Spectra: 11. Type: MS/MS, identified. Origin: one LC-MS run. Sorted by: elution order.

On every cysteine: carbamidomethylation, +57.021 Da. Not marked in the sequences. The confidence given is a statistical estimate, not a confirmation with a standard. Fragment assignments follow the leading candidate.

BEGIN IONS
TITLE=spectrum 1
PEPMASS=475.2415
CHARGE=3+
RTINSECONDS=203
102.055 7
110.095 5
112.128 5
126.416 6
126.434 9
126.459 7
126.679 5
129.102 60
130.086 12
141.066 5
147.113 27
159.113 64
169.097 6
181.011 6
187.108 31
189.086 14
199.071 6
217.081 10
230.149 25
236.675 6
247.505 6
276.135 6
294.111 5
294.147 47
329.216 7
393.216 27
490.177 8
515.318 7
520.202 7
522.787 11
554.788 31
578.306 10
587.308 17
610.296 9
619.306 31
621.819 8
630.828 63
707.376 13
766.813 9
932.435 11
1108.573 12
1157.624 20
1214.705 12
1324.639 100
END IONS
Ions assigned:
y1+ 147.113
y2+ 294.147
y3+ 393.216
y6+ 707.376
y10+ 1108.573
y10++ 554.788
y11++ 619.306
y12+ 1324.639
b2+ 187.108
b9+ 932.435
y1-H2O+ 129.102
y1-NH3+ 130.086
y2-CH4SO+ 230.149
y2-H2O+ 276.135
y3-CH4SO+ 329.216
y5-CH4SO+ 515.318
y10-CH4SO++ 522.787
y11-CH4SO++ 587.308
y11-H2O++ 610.296
b2-H2O+ 169.097
a2+ 159.113
int SE-CO 189.086
int SE-H2O 199.071
int SE 217.081
imm(E) 102.055
ID: VSEGTDKQSVVM[Oxidation]K - 99%
Elemental formula: C58H102N16O23S
Observed mass: 1422.703 Da
Residues the ladder does not order: G4-K7, Q8-S9

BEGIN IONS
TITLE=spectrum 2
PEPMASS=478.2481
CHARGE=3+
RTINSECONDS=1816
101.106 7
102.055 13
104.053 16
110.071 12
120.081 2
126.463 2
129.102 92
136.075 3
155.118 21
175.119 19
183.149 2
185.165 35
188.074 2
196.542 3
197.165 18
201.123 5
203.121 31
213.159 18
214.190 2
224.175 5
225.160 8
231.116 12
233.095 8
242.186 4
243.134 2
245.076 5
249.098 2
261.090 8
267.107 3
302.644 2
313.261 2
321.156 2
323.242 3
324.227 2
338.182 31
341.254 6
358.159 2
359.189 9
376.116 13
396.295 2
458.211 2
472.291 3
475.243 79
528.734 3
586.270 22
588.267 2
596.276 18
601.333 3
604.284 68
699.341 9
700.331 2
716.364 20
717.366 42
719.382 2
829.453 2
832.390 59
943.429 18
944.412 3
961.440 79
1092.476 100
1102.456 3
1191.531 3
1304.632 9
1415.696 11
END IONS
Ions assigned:
y1+ 175.119
y2+ 338.182
y3+ 475.243
y4+ 604.284
y4++ 302.644
y5+ 717.366
y5++ 359.189
y6+ 832.390
y7+ 961.440
y8+ 1092.476
y9+ 1191.531
y9++ 596.276
y10+ 1304.632
b2+ 242.186
b3+ 341.254
b4+ 472.291
b5+ 601.333
b6+ 716.364
b7+ 829.453
y2-NH3+ 321.156
y3-NH3+ 458.211
y4-H2O+ 586.270
y5-NH3+ 700.331
y7-H2O+ 943.429
y7-NH3+ 944.412
b2-H2O+ 224.175
b2-NH3+ 225.160
b3-H2O+ 323.242
b3-NH3+ 324.227
b6-NH3+ 699.341
a1+ 101.106
a2+ 214.190
a3+ 313.261
int LV-CO 185.165
int VM-CO 203.121
int LV 213.159
int VM 231.116
int ME-CO 233.095
int IE 243.134
int ED 245.076
int EH-H2O 249.098
int ME 261.090
int EH 267.107
int EDI 358.159
int MED 376.116
imm(E) 102.055
imm(M) 104.053
imm(H) 110.071
imm(Y) 136.075
ID: KLVMEDIEHYR - 99%
Elemental formula: C63H101N17O19S
Observed mass: 1431.722 Da
Residues the ladder does not order: none

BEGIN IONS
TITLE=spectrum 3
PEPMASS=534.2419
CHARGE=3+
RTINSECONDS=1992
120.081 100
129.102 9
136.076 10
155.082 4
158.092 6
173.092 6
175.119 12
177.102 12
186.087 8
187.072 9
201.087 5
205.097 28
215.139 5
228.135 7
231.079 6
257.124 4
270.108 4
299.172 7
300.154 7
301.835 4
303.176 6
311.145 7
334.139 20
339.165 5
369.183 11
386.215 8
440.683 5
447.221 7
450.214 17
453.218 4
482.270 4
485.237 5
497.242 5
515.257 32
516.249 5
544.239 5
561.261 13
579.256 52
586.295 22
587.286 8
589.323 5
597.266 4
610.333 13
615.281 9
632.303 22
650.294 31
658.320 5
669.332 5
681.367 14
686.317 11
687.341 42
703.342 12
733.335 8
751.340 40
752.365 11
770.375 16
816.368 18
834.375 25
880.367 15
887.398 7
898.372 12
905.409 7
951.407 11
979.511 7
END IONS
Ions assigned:
y1+ 175.119
y2+ 303.176
y3+ 450.214
y4+ 579.256
y5+ 650.294
y6+ 751.340
y7+ 898.372
b2+ 205.097
b3+ 334.139
b4+ 447.221
b5+ 561.261
b6+ 632.303
b7+ 703.342
b9+ 951.407
y1-NH3+ 158.092
y3-CH4SO+ 386.215
y4-CH4SO+ 515.257
y5-CH4SO+ 586.295
y6-CH4SO+ 687.341
y6-H2O+ 733.335
y7-CH4SO+ 834.375
y7-H2O+ 880.367
y7-H2O++ 440.683
y8-CH4SO+ 905.409
b5-NH3+ 544.239
b6-NH3+ 615.281
b7-NH3+ 686.317
a2+ 177.102
int TA-H2O 155.082
int TA 173.092
int NA 186.087
int GE 187.072
int AE 201.087
int LN 228.135
int NAA 257.124
int LNA 299.172
int GEL 300.154
imm(F) 120.081
ID: FGELNAAM[Oxidation]TAEM[Oxidation]QR - 99%
Elemental formula: C65H105N19O24S2
Observed mass: 1599.704 Da
Residues the ladder does not order: F1-G2

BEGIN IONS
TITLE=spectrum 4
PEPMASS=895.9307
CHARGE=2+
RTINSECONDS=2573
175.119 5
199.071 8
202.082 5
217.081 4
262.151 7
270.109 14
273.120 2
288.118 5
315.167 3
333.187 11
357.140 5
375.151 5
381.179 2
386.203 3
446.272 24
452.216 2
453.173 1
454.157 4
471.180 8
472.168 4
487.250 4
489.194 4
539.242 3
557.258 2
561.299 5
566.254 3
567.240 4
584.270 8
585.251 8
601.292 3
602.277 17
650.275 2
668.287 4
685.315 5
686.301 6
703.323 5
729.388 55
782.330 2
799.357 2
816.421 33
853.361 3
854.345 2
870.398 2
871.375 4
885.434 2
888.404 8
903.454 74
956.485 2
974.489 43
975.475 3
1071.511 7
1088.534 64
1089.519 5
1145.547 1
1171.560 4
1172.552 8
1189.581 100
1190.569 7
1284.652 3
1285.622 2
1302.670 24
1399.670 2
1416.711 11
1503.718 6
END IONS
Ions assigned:
y1+ 175.119
y2+ 262.151
y3+ 333.187
y4+ 446.272
y5+ 561.299
y7+ 729.388
y8+ 816.421
y9+ 903.454
y10+ 974.489
y11+ 1088.534
y12+ 1189.581
y13+ 1302.670
y14+ 1416.711
b2+ 217.081
b3+ 288.118
b4+ 375.151
b5+ 489.194
b6+ 602.277
b7+ 703.323
b9+ 888.404
y9-H2O+ 885.434
y10-H2O+ 956.485
y11-NH3+ 1071.511
y12-H2O+ 1171.560
y12-NH3+ 1172.552
y13-H2O+ 1284.652
y14-NH3+ 1399.670
b2-H2O+ 199.071
b3-H2O+ 270.109
b4-H2O+ 357.140
b5-H2O+ 471.180
b5-NH3+ 472.168
b6-H2O+ 584.270
b6-NH3+ 585.251
b7-H2O+ 685.315
b7-NH3+ 686.301
b8-H2O+ 799.357
b9-H2O+ 870.398
b9-NH3+ 871.375
int SN 202.082
int ASN 273.120
int SNL 315.167
int ASNL 386.203
ID: DTASNLTNASSPADLASR - 99%
Elemental formula: C71H119N23O31
Observed mass: 1789.847 Da
Residues the ladder does not order: D1-T2, P12-A13

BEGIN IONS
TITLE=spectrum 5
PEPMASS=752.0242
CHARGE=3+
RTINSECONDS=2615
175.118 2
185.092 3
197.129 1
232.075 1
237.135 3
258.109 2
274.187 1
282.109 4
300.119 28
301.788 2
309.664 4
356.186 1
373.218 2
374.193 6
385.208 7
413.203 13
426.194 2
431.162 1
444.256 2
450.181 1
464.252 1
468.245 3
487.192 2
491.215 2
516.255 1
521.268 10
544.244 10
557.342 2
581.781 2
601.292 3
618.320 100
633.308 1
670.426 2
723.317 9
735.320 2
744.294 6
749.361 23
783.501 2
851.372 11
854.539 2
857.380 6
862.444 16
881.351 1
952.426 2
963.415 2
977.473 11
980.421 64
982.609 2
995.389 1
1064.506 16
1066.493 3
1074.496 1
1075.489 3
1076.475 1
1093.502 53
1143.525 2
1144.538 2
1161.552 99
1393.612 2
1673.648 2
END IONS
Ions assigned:
y1+ 175.118
y4+ 464.252
y6+ 618.320
y6++ 309.664
y7+ 749.361
y8+ 862.444
y9+ 977.473
y10+ 1064.506
y11+ 1161.552
b2+ 237.135
b3+ 374.193
b4+ 521.268
b6+ 723.317
b7+ 851.372
b7++ 426.194
b8+ 980.421
b9+ 1093.502
y6-NH3+ 601.292
y11-NH3+ 1144.538
b3-H2O+ 356.186
b9-H2O+ 1075.489
b9-NH3+ 1076.475
a8+ 952.426
int PS 185.092
int QE 258.109
int PSD-H2O 282.109
int PSD 300.119
int IPSD 413.203
int QEIP 468.245
int HFSD 487.192
int PSDLM 544.244
ID: VHHFSDQEIPSDLMPGTTSR - 99%
Elemental formula: C96H148N28O33S
Observed mass: 2253.051 Da
Residues the ladder does not order: V1-H2, S5-D6, P15-G16, T17-S19

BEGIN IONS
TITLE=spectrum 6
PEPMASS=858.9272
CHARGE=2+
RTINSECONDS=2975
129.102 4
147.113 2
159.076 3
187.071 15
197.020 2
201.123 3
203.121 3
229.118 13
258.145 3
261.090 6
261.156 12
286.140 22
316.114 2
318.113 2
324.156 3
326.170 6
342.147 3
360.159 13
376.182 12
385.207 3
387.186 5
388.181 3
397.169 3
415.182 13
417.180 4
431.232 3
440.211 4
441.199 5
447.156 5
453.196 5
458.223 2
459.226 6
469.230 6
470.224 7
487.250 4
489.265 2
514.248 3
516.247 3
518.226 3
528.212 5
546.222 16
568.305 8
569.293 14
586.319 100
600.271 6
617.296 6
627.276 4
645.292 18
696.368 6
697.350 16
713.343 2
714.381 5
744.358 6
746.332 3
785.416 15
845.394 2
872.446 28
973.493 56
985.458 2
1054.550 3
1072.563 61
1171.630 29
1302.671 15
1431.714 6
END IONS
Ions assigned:
y1+ 147.113
y2+ 261.156
y3+ 376.182
y4+ 489.265
y5+ 586.319
y6+ 714.381
y7+ 785.416
y8+ 872.446
y9+ 973.493
y9++ 487.250
y10+ 1072.563
y11+ 1171.630
y12+ 1302.671
y13+ 1431.714
b2+ 187.071
b3+ 286.140
b4+ 415.182
b5+ 546.222
b6+ 645.292
b7+ 744.358
y1-H2O+ 129.102
y5-H2O+ 568.305
y5-NH3+ 569.293
y6-H2O+ 696.368
y6-NH3+ 697.350
y10-H2O+ 1054.550
b4-H2O+ 397.169
b5-H2O+ 528.212
b6-H2O+ 627.276
b10-H2O+ 985.458
a2+ 159.076
a3+ 258.145
a4+ 387.186
a5+ 518.226
a6+ 617.296
int VT 201.123
int EV 229.118
int EM 261.090
int PLD 326.170
int VEM-H2O 342.147
int VEM 360.159
int TSAQ 388.181
int MVVT 431.232
int PLDN 440.211
int VEMV 459.226
ID: GEVEMVVTSAQPLDNK - 99%
Elemental formula: C72H121N19O27S
Observed mass: 1715.840 Da
Residues the ladder does not order: G1-E2

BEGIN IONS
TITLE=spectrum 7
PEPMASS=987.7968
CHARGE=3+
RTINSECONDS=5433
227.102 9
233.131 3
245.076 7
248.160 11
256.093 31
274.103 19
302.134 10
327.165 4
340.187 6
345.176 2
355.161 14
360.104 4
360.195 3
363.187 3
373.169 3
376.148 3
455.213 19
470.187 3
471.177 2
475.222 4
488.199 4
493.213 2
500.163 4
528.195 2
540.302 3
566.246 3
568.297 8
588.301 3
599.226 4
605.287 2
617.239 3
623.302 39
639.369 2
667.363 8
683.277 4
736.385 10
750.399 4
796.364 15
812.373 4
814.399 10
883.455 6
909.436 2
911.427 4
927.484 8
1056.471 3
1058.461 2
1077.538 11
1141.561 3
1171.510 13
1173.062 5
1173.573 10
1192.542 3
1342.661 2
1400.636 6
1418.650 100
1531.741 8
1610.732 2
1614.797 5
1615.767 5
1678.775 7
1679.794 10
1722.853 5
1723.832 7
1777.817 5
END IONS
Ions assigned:
y2+ 248.160
y3+ 363.187
y5+ 623.302
y6+ 736.385
y7+ 883.455
y9+ 1077.538
y12+ 1418.650
y13+ 1531.741
y14+ 1678.775
y20++ 1173.062
b3+ 274.103
b4+ 373.169
b5+ 488.199
b6+ 617.239
y3-H2O+ 345.176
y5-H2O+ 605.287
y12-H2O+ 1400.636
b3-H2O+ 256.093
b4-H2O+ 355.161
b5-H2O+ 470.187
b6-H2O+ 599.226
int EP 227.102
int DE 245.076
int SVD 302.134
int PEL 340.187
int LVM[Oxidation] 360.195
int PYD 376.148
int PELD 455.213
int DLVM[Oxidation] 475.222
int PELDL 568.297
int PELDLV 667.363
int PEDGHF 683.277
y20++ M+1 1173.573
ID: DASVDEPELDLVM[Oxidation]IPEDGHFLPYDTK - 99%
Elemental formula: C131H197N29O47S
Observed mass: 2960.369 Da
Residues the ladder does not order: D1-S3, P7-V12, P15-D17, G18-H19, P22-Y23, T25-K26

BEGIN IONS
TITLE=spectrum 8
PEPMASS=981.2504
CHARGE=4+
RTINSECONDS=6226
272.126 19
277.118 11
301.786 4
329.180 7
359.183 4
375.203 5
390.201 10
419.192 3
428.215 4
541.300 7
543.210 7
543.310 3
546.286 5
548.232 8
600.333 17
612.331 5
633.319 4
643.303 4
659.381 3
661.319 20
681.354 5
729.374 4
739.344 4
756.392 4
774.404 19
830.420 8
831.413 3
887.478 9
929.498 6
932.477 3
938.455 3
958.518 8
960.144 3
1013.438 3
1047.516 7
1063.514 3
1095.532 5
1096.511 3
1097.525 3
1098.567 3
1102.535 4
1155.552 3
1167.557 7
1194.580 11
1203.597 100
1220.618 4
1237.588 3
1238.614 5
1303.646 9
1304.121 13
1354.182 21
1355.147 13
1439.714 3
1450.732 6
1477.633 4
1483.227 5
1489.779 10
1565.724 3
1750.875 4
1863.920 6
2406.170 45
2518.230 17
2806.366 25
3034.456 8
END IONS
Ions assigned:
y5+ 543.310
y6+ 600.333
y7+ 729.374
y8+ 830.420
y9+ 929.498
y13+ 1450.732
y16+ 1750.875
y17++ 932.477
y23+ 2406.170
y23++ 1203.597
y25++ 1303.646
y26++ 1354.182
y27+ 2806.366
b3+ 272.126
b4+ 419.192
b5+ 548.232
b6+ 661.319
b7+ 774.404
b8+ 887.478
b9+ 958.518
y21-H2O++ 1102.535
y23-H2O++ 1194.580
b6-H2O+ 643.303
b7-H2O+ 756.392
b11-H2O+ 1098.567
a6+ 633.319
int FE 277.118
int ASAV 329.180
int FEL 390.201
ID: DGVFELLIASAVTSIPSEGGDIGKDTEYKVTEGPLEGK - 99%
Elemental formula: C173H277N41O62
Observed mass: 3920.972 Da
Residues the ladder does not order: D1-V3, S10-A11, S14-I15, P16-D21, G23-D25, T26-K29, P34-K38

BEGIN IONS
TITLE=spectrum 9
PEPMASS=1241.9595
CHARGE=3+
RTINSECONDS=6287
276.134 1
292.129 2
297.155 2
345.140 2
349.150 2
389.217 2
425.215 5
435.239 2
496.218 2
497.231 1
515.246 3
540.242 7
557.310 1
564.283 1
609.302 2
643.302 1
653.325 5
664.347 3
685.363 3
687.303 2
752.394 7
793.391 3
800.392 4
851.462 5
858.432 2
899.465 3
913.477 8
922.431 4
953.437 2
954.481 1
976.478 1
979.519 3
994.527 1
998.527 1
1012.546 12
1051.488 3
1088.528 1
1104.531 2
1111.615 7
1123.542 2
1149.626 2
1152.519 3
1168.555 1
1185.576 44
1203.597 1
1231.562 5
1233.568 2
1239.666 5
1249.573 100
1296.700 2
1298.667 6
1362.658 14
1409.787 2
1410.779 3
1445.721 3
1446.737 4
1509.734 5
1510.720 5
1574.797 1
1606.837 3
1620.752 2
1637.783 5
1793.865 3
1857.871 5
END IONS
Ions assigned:
y3+ 435.239
y5+ 664.347
y6+ 793.391
y7+ 922.431
y8+ 1051.488
y9+ 1152.519
y10+ 1249.573
y11+ 1362.658
y12+ 1509.734
y13+ 1637.783
y15+ 1857.871
b5+ 557.310
b6+ 685.363
b7+ 800.392
b8+ 913.477
b9+ 1012.546
b10+ 1111.615
b11+ 1239.666
b12+ 1296.700
b13+ 1409.787
y7-CH4SO+ 858.432
y9-CH4SO+ 1088.528
y10-CH4SO+ 1185.576
y10-H2O+ 1231.562
y11-CH4SO+ 1298.667
y12-CH4SO+ 1445.721
y13-NH3+ 1620.752
y15-CH4SO+ 1793.865
b9-H2O+ 994.527
int QF 276.134
int YQ 292.129
int PQA 297.155
int SEQ 345.140
int GYQ 349.150
int QFI 389.217
int PQAQ 425.215
int GYQF 496.218
int PQAQD 540.242
int PQAQDI 653.325
b13+ M+1 1410.779
ID: IFPQAQDIVVQGISEQLGYQFIPTEEETQM[Oxidation]LR - 99%
Elemental formula: C166H259N41O54S
Observed mass: 3722.857 Da
Residues the ladder does not order: I1-A5, S14-L17, G18-Y19, T28-Q29, M30-R32

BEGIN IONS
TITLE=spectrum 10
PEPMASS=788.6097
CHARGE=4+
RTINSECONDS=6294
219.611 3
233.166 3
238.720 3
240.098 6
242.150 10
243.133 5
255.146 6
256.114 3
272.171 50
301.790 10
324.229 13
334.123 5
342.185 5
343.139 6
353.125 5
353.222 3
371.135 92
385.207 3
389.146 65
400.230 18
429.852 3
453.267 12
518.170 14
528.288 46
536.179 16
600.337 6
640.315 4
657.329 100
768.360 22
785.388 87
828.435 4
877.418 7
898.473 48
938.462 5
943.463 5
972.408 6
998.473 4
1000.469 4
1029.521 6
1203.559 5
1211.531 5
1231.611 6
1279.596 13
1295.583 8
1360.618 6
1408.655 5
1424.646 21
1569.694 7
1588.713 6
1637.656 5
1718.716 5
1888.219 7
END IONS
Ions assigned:
y2+ 272.171
y3+ 400.230
y4+ 528.288
y5+ 657.329
y6+ 785.388
y7+ 898.473
y8+ 1029.521
y10+ 1279.596
y10++ 640.315
y11+ 1408.655
y19++ 1203.559
b3+ 389.146
b4+ 536.179
y2-NH3+ 255.146
y6-NH3+ 768.360
b3-H2O+ 371.135
b4-H2O+ 518.170
b13-H2O+ 1588.713
int LQ 242.150
int IE 243.133
int PII 324.229
int WM[Oxidation] 334.123
int PIIE 453.267
int PIIEF 600.337
ID: DSWM[Oxidation]PIIEFLDDQHESYMLQEQQPR - 99%
Elemental formula: C138H203N35O46S2
Observed mass: 3150.410 Da
Residues the ladder does not order: D1-W3, P5-I6, I7-H14, S16-Y17, P24-R25

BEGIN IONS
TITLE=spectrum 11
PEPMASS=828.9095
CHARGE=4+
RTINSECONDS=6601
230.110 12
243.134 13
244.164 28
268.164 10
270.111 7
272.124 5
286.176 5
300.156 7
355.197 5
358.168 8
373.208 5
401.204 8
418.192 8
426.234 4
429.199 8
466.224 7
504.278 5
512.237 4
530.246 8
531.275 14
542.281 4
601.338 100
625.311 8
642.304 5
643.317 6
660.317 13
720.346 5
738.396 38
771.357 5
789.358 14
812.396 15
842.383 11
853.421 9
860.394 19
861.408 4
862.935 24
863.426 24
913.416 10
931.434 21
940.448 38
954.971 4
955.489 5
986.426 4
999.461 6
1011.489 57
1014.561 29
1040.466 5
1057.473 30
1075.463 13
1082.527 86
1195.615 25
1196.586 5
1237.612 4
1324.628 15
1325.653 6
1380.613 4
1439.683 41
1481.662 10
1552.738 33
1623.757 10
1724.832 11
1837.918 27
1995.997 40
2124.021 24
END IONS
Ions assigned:
y2+ 244.164
y4+ 504.278
y5+ 601.338
y6+ 738.396
y7+ 853.421
y8+ 940.448
y9+ 1011.489
y10+ 1082.527
y11+ 1195.615
y12+ 1324.628
y13+ 1439.683
y13++ 720.346
y14+ 1552.738
y15++ 812.396
y16+ 1724.832
y16++ 862.935
y17+ 1837.918
y18++ 954.971
y19+ 1995.997
b4+ 418.192
b5+ 531.275
b6+ 660.317
b7+ 789.358
b8+ 860.394
b9+ 931.434
b3-H2O+ 272.124
b6-H2O+ 642.304
b7-H2O+ 771.357
b8-H2O+ 842.383
b9-H2O+ 913.416
b11-H2O+ 1057.473
int LE 243.134
int AIT-H2O 268.164
int AIT 286.176
int GLE 300.156
int SAIT 373.208
int LESA 401.204
int ALDE 429.199
ID: TSTQLEEAASGLESAITALDEIAASDHPPYPK - 99%
Elemental formula: C143H226N36O54
Observed mass: 3311.609 Da
Residues the ladder does not order: T1-Q4, S10-E13, P29-Y30, P31-K32

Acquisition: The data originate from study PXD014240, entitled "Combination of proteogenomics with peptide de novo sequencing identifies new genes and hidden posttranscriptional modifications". Sampled organism(s): Sordaria macrospora. Digestion of the proteins employed trypsin.